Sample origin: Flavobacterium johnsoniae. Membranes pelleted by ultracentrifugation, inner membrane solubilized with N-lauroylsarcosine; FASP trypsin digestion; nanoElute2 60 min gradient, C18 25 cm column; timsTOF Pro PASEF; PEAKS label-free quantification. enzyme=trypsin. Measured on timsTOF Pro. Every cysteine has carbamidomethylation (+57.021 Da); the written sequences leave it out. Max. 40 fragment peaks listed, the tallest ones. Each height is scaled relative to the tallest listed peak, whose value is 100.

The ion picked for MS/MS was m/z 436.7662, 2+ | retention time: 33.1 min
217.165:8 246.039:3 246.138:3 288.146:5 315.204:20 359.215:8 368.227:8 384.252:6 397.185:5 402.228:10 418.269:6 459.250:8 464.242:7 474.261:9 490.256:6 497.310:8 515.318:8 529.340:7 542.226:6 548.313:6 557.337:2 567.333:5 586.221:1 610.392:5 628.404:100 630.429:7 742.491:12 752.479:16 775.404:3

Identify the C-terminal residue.
Lysine, symbol K.

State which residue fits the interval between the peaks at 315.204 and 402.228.
Taking the difference yields 87.024, in agreement with serine (S), residue mass 87.032.

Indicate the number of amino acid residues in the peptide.
Number of residues: 8.

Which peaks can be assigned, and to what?
  315.204 y3 +PAK
  402.228 y4 +S
  515.318 y5 +L
  628.404 y6 +L
  497.310 y5-H2O
  610.392 y6-H2O

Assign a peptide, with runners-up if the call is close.
MILLSPAK
How sure: confident, 99%

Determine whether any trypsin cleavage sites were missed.
None present.